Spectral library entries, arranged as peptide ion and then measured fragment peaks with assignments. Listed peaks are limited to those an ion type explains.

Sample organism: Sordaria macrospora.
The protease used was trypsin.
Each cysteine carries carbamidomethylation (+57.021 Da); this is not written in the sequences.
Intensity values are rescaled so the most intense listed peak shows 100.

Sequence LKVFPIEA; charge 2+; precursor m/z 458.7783
70.07	29	Imm-P
72.08	10	Imm-V
84.04	14	Imm-E-H2O
84.08	11	Imm-K-NH3
86.10	46	Imm-L/I
90.06	42	y(1)
102.06	31	Imm-E
120.08	27	Imm-F
183.15	27	internal-PI-CO
201.09	100	y(2)-H2O
211.14	23	internal-PI
219.10	14	y(2)
242.19	12	b(2)
243.13	5	internal-IE
245.13	4	internal-FP
247.14	5	internal-VF
293.19	11	b(5)^2
323.24	5	b(3)-H2O
340.19	18	internal-PIE
341.25	9	b(3)
344.20	4	internal-VFP
375.24	11	internal-KVF
429.23	14	y(4)
471.29	8	b(4)-NH3
488.32	22	b(4)
585.38	25	b(5)
670.46	6	a(6)
698.46	12	b(6)
Estimated probability: 0.99

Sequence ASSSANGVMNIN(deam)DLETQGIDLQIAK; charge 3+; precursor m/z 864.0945
200.14	6	y(2)-H2O
218.15	12	y(2)
243.13	7	internal-LE
246.09	8	internal-MN
315.13	6	b(4)-H2O
331.23	10	y(3)
344.14	8	internal-IN(deam)D
357.18	7	internal-DLQ
459.29	9	y(4)
473.19	6	internal-N(deam)DLE
572.38	16	y(5)
656.30	8	b(8)-H2O
657.28	9	b(8)-NH3
674.31	8	b(8)
687.40	24	y(6)
800.48	12	y(7)
857.51	100	y(8)
919.39	7	b(10)
968.55	20	y(9)-NH3
985.56	14	y(9)
1015.43	8	b(11)-NH3
1032.48	13	b(11)
1086.61	44	y(10)
1197.63	7	y(11)-H2O
1215.66	20	y(11)
1262.52	6	b(13)
1328.73	7	y(12)
1558.79	18	y(14)
Estimated probability: 0.95

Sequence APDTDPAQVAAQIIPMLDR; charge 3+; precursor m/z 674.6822
175.12	13	y(1)
200.10	8	internal-AQ
229.10	3	internal-PM
271.14	3	internal-AAQ
297.15	5	internal-PAQ
316.17	12	y(5)^2
403.23	2	y(3)
429.16	2	internal-PDTD
467.26	3	internal-PAQVA
500.20	8	b(5)
534.27	8	y(4)
597.24	2	b(6)
614.29	5	y(5)-NH3
631.32	100	y(5)
668.29	8	b(7)
744.41	38	y(6)
796.35	38	b(8)
857.49	35	y(7)
895.42	23	b(9)
966.45	17	b(10)
968.52	3	y(8)-NH3
985.54	13	y(8)
1037.49	3	b(11)
1056.58	15	y(9)
1127.61	7	y(10)
1148.53	3	b(12)-NH3
1165.55	18	b(12)
1278.65	2	b(13)
Estimated probability: 0.98

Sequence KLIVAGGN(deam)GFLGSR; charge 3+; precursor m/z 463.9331
120.08	67	Imm-F
129.07	9	internal-AG
145.06	7	internal-GS
158.09	4	y(1)-NH3
175.12	14	y(1)
262.15	3	y(2)
301.16	3	y(3)-H2O
302.15	3	y(3)-NH3
319.17	100	y(3)
355.27	7	b(3)
432.26	83	y(4)
454.34	14	b(4)
525.37	6	b(5)
579.32	20	y(5)
582.39	4	b(6)
636.34	15	y(6)
639.41	6	b(7)
751.37	4	y(7)
811.47	18	b(9)
865.41	4	y(9)
958.53	3	b(10)
Estimated probability: 0.99